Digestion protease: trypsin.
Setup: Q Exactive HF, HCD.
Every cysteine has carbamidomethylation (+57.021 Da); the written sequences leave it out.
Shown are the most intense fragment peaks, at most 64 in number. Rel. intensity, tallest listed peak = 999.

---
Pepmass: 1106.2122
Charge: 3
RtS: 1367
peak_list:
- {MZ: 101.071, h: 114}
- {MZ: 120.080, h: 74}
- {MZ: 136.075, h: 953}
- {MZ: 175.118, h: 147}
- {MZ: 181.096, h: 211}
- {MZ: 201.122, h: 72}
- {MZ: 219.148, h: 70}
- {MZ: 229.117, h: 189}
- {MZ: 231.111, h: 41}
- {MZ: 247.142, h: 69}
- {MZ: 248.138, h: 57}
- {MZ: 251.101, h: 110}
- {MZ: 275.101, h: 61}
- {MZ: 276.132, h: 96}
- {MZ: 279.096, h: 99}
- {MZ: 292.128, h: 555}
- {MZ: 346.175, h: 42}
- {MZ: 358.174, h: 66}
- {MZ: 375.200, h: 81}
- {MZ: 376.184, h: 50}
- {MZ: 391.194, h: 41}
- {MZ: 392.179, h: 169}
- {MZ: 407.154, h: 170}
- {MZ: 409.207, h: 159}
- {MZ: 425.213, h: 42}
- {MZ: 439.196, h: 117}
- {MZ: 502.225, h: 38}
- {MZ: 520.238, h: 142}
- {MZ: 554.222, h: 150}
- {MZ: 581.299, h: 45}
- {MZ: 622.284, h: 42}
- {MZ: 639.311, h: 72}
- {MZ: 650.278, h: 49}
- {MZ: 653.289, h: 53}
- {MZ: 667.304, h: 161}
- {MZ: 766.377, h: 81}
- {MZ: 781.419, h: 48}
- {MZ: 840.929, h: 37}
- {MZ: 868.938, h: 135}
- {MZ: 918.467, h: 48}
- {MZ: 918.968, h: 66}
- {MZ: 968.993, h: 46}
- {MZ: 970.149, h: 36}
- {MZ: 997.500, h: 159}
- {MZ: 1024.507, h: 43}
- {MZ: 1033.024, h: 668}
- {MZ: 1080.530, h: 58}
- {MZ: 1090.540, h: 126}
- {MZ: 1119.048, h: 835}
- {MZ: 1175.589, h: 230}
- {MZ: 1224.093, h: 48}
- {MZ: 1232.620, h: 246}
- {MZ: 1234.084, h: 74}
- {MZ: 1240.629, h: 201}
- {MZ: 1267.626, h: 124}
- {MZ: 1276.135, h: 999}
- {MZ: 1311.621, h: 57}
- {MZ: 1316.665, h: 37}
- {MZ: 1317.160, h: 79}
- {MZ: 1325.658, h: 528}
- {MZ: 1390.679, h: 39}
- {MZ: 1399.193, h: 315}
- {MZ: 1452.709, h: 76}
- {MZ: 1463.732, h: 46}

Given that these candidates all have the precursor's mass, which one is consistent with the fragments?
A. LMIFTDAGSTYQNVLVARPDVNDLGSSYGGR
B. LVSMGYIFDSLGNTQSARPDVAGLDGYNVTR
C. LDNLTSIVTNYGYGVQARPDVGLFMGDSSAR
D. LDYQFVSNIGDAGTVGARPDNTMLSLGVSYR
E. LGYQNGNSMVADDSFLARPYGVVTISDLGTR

Candidate D: LDYQFVSNIGDAGTVGARPDNTMLSLGVSYR. Match counts for b and y ions: 1 for A, 1 for B, 2 for C, 24 for D and 1 for E.

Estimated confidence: confident, 99%
Annotated peaks: 175.118: y1, 425.213: y3, 581.299: y5, 781.419: y7, 1240.629: y11, 1452.709: y13, 868.938: y16++, 918.467: y17++, 968.993: y18++, 997.500: y19++, 1033.024: y20++, 1090.540: y21++, 1119.048: y22++, 1175.589: y23++, 1232.620: y24++, 1276.135: y25++, 1325.658: y26++, 1399.193: y27++, 229.117: b2, 392.179: b3, 520.238: b4, 667.304: b5, 766.377: b6, 1080.530: b9, 1024.507: y20-NH3++, 1224.093: y24-NH3++, 1316.665: y26-H2O++, 1390.679: y27-NH3++, 502.225: b4-H2O, 650.278: b5-NH3, 201.122: a2, 639.311: a5, 219.148: FV-CO internal, 247.142: FV internal, 248.138: QF-CO internal, 251.101: SY internal, 276.132: QF internal, 279.096: DY internal, 292.128: YQ internal, 346.175: TML internal, 375.200: QFV internal, 407.154: DYQ internal, 439.196: YQF internal, 554.222: DYQF internal, 101.071: imm Q, 120.080: imm F, 136.075: imm Y, 918.968: y17++ M+1, 1317.160: y26-H2O++ M+1